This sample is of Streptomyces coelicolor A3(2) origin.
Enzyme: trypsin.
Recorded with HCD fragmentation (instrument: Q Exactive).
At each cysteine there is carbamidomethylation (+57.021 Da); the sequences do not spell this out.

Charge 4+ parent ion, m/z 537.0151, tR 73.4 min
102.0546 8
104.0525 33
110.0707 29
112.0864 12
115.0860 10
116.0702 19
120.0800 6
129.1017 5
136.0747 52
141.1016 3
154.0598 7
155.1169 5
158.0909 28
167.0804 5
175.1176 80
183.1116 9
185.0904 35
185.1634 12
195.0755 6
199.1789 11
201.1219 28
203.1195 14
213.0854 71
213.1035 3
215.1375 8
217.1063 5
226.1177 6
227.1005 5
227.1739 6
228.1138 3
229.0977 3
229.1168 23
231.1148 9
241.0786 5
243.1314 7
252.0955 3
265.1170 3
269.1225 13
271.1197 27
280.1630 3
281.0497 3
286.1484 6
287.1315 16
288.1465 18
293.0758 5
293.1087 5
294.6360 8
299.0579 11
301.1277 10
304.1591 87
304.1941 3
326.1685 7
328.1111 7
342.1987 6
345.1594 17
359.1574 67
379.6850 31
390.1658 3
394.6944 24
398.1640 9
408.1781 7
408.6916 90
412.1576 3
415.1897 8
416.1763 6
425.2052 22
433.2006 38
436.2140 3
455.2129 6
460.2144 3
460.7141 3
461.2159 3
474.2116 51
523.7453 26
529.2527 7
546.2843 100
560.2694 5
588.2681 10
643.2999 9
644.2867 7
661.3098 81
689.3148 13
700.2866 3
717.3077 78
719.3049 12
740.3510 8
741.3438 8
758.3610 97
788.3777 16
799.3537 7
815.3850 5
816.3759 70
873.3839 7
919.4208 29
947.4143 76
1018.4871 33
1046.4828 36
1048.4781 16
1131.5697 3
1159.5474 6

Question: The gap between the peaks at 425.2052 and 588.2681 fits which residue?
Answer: Between the peaks lies a gap of 163.0629, matching tyrosine (Y), for which the residue mass is 163.0633.

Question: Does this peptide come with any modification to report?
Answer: The answer is no.

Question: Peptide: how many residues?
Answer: It has 17 residues.

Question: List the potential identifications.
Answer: MRHYEVMVILDPDLEER (confidence 0.99)

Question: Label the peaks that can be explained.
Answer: 102.0546 -> immonium E, 104.0525 -> immonium M, 110.0707 -> immonium H, 112.0864 -> immonium R-NH3, 136.0747 -> immonium Y, 158.0909 -> y1-NH3, 175.1176 -> y1, 185.0904 -> internal-DP-CO, 199.1789 -> internal-IL-CO, 201.1219 -> internal-EV-CO, 203.1195 -> internal-VM-CO, 213.0854 -> internal-DP, 213.1035 -> b3^2, 215.1375 -> internal-LE-CO, 217.1063 -> y3^2, 227.1739 -> internal-IL, 229.1168 -> internal-EV, 231.1148 -> internal-VM, 243.1314 -> internal-LE, 265.1170 -> internal-YE-CO, 271.1197 -> b2-NH3, 286.1484 -> y2-H2O, 287.1315 -> y2-NH3, 288.1465 -> b2, 293.1087 -> internal-YE, 294.6360 -> b4^2, 301.1277 -> internal-HY, 304.1591 -> y2, 326.1685 -> internal-LDP, 328.1111 -> internal-DPD, 342.1987 -> internal-ILD, 359.1574 -> b5^2, 379.6850 -> y6^2, 408.1781 -> b3-NH3, 408.6916 -> b6^2, 415.1897 -> y3-H2O, 416.1763 -> y3-NH3, 425.2052 -> b3, 433.2006 -> y3, 455.2129 -> internal-PDLE, 474.2116 -> b7^2, 523.7453 -> b8^2, 529.2527 -> y4-NH3, 546.2843 -> y4, 560.2694 -> a4, 588.2681 -> b4, 643.2999 -> y5-H2O, 644.2867 -> y5-NH3, 661.3098 -> y5, 689.3148 -> a5, 700.2866 -> b5-NH3, 717.3077 -> b5, 740.3510 -> y6-H2O, 758.3610 -> y6, 788.3777 -> a6, 799.3537 -> b6-NH3, 816.3759 -> b6, 873.3839 -> y7, 919.4208 -> a7, 947.4143 -> b7, 1018.4871 -> a8, 1046.4828 -> b8

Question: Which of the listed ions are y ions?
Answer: y1, y2, y3, y4, y5, y6 and y7.